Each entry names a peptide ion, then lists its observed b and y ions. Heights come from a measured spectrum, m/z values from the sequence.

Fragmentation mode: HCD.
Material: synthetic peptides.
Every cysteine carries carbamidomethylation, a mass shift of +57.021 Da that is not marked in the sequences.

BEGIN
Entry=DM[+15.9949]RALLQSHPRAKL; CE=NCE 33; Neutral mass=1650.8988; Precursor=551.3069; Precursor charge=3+
m/z	relative abundance [%]	annotation
132.102	23	y1
245.608	2	b4^2
260.197	12	y2
263.070	2	b2
292.698	3	y5^2
302.150	2	b5^2
331.234	2	y3
358.692	4	b6^2
361.227	13	y6^2
404.743	7	y7^2
419.171	2	b3
422.721	3	b7^2
466.237	2	b8^2
468.772	3	y8^2
487.335	2	y4
490.208	3	b4
525.314	5	y9^2
534.766	8	b9^2
581.856	2	y10^2
584.388	100	y5
603.292	15	b5
617.375	5	y11^2
661.343	1	b11^2
696.862	1	b12^2
716.376	13	b6
721.447	11	y6
760.909	7	b13^2
808.479	18	y7
844.435	5	b7
931.467	8	b8
936.537	5	y8
END

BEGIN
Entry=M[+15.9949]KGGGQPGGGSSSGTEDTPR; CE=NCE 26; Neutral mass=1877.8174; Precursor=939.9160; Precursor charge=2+
m/z	relative abundance [%]	annotation
272.172	13	y2
276.138	24	b2
333.159	5	b3
373.219	52	y3
488.246	10	y4
575.261	70	b6
652.789	4	y14^2
729.335	4	b8
775.358	5	y7
802.351	9	y18^2
949.422	4	y9
1150.497	5	y12
1304.571	100	y14
1391.586	4	b16
1506.613	19	b17
1603.694	16	y18
END

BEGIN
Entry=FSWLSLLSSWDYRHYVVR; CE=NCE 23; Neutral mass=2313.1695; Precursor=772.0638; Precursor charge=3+
m/z	relative abundance [%]	annotation
175.119	5	y1
235.108	11	b2
421.187	17	b3
496.775	2	y7^2
534.271	12	b4
554.288	1	y8^2
621.303	4	b5
647.328	4	y9^2
690.844	10	y10^2
734.360	41	y11^2
790.902	38	y12^2
847.444	33	y13^2
890.960	100	y14^2
934.503	2	b8
947.502	40	y15^2
992.542	1	y7
1040.542	23	y16^2
1084.058	7	y17^2
END

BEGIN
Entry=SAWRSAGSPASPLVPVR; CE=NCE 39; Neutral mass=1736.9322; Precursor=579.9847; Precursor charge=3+
m/z	relative abundance [%]	annotation
159.076	13	b2
175.119	58	y1
186.124	12	y3^2
330.167	5	b6^2
340.726	22	y6^2
371.240	62	y3
470.309	47	y4
501.257	9	b4
583.393	48	y5
588.289	5	b5
659.326	12	b6
680.445	100	y6
716.347	14	b7
767.477	38	y7
803.379	58	b8
838.515	11	y8
935.567	5	y9
971.469	11	b10
1058.501	16	b11
END

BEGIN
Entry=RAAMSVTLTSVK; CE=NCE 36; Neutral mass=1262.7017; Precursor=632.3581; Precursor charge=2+
m/z	relative abundance [%]	annotation
147.113	93	y1
246.181	46	y2
299.183	2	b3
308.665	2	b6^2
333.213	35	y3
359.189	35	b7^2
415.731	4	b8^2
430.223	7	b4
434.261	26	y4
466.255	15	b9^2
517.255	17	b5
547.345	7	y5
616.324	60	b6
648.393	7	y6
717.371	100	b7
830.455	50	b8
834.493	4	y8
931.503	25	b9
1018.535	65	b10
1036.571	2	y10
1107.608	2	y11
1117.603	20	b11
END

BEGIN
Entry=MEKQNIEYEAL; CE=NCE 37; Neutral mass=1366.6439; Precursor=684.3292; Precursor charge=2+
m/z	relative abundance [%]	annotation
132.102	100	y1
203.139	69	y2
261.090	25	b2
316.147	3	b5^2
332.182	3	y3
372.689	6	b6^2
389.185	9	b3
437.210	7	b7^2
517.244	31	b4
631.287	33	b5
744.371	20	b6
873.413	25	b7
1036.477	6	b8
1165.519	2	b9
END

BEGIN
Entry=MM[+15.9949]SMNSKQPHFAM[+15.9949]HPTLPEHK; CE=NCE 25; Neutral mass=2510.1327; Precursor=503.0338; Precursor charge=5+
m/z	relative abundance [%]	annotation
147.113	20	y1
255.637	3	y4^2
279.083	16	b2
284.172	28	y2
366.115	7	b3
396.837	10	b10^3
411.229	100	y7^2
441.889	8	y11^3
445.860	4	b11^3
510.267	33	y4
519.926	6	y13^3
564.237	28	b14^3
588.795	11	y10^2
594.752	5	b10^2
605.310	11	y15^3
623.351	17	y5
634.321	11	y16^3
662.329	31	y11^2
667.965	5	b17^3
668.286	7	b11^2
672.335	9	y17^3
724.399	9	y6
743.330	8	b19^3
777.322	13	b13^2
821.452	8	y7
END

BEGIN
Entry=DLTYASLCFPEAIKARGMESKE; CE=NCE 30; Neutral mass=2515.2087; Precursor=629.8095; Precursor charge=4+
m/z	relative abundance [%]	annotation
148.060	28	y1
229.118	40	b2
276.155	5	y2
330.166	21	b3
363.187	6	y3
482.585	21	y13^3
493.229	2	b4
518.266	4	y9^2
531.608	6	y14^3
564.266	5	b5
574.808	3	y10^2
584.952	15	y15^3
610.327	7	y11^2
622.646	13	y16^3
651.657	19	y17^3
674.848	6	y12^2
675.336	32	y18^3
675.669	26	b18^3
723.375	100	y13^2
729.691	13	y19^3
763.373	7	y20^3
796.909	49	y14^2
876.924	53	y15^2
907.430	3	y8
933.466	13	y16^2
976.982	24	y17^2
1012.501	29	y18^2
1013.000	24	b18^2
END

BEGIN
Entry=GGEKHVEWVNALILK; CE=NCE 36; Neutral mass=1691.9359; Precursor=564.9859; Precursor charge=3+
m/z	relative abundance [%]	annotation
115.050	10	b2
147.113	73	y1
255.127	14	b5^2
260.197	79	y2
304.661	5	b6^2
369.182	39	b7^2
372.188	4	b4
373.281	41	y3
462.222	34	b8^2
486.365	25	y4
509.247	48	b5
511.756	20	b9^2
557.402	26	y5
568.778	23	b10^2
604.296	43	b11^2
608.315	43	b6
660.838	8	b12^2
671.445	98	y6
737.358	100	b7
770.513	49	y7
923.437	37	b8
956.593	23	y8
1022.505	10	b9
1085.635	5	y9
1207.585	5	b11
1320.670	4	b12
END

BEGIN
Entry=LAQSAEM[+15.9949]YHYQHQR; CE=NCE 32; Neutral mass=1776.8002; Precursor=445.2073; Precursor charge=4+
m/z	relative abundance [%]	annotation
175.119	33	y1
185.128	38	b2
220.622	5	y3^2
303.178	31	y2
313.187	4	b3
366.183	17	y5^2
393.510	4	y8^3
434.712	68	y6^2
436.524	6	y9^3
440.236	54	y3
460.203	11	y10^3
489.214	7	y11^3
516.244	50	y7^2
535.237	3	b13^3
568.295	58	y4
589.762	54	y8^2
605.763	3	b10^2
654.283	53	y9^2
689.802	41	y10^2
731.358	100	y5
733.318	69	y11^2
797.347	2	y12^2
868.417	48	y6
1031.481	19	y7
END

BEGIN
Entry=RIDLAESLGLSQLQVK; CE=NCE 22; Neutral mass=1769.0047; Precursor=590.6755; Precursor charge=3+
m/z	relative abundance [%]	annotation
147.113	24	y1
244.166	15	y4^2
246.181	13	y2
374.240	18	y3
393.211	20	b7^2
408.253	11	y7^2
478.264	41	b9^2
487.324	24	y4
534.806	100	b10^2
615.382	24	y5
698.383	24	b6
702.414	70	y6
750.917	12	y14^2
785.415	52	b7
815.499	31	y7
872.520	72	y8
898.499	14	b8
955.521	31	b9
END

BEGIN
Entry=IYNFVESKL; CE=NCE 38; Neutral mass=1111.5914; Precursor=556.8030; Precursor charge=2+
m/z	relative abundance [%]	annotation
132.102	36	y1
260.197	71	y2
277.155	66	b2
347.229	100	y3
391.198	45	b3
476.271	66	y4
538.266	10	b4
575.340	44	y5
836.451	54	y7
853.409	9	b7
999.515	30	y8
END